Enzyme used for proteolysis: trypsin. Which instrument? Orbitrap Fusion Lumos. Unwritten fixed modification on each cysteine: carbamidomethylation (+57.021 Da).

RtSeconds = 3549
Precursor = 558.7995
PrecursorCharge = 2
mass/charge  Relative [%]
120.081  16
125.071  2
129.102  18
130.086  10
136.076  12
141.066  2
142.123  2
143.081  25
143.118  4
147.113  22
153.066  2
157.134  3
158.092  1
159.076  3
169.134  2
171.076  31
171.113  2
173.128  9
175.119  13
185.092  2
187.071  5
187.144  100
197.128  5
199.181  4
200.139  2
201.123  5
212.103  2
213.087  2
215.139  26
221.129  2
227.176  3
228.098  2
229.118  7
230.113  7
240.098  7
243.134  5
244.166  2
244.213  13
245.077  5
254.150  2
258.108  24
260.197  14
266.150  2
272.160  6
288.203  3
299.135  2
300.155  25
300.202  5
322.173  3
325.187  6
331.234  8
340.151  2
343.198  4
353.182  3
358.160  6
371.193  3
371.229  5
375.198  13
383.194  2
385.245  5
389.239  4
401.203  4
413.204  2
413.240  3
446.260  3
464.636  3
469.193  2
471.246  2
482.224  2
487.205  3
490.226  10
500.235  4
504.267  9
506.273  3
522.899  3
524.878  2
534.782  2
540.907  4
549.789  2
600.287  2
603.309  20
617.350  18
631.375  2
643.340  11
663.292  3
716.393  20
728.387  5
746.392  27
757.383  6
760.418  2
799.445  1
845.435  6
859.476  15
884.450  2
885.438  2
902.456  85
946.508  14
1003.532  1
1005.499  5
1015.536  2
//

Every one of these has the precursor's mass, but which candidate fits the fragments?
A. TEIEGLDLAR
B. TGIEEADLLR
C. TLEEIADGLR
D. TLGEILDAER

The peptide is TLGEILDAER (D).

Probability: 99%
Ions assigned: 175.119: y1 +R | 375.198: y3 +AE | 490.226: y4 +D | 603.309: y5 +L | 716.393: y6 +I | 845.435: y7 +E | 902.456: y8 +G | 1015.536: y9 +L | 215.139: b2 +TL | 272.160: b3 +G | 401.203: b4 +E | 158.092: y1-NH3 | 884.450: y8-H2O | 885.438: y8-NH3 | 197.128: b2-H2O | 254.150: b3-H2O | 383.194: b4-H2O | 187.144: a2 | 244.166: a3 | 549.789: p-H2O^2 | 300.155: internal LGE | 413.240: internal LGEI | 471.246: internal EILD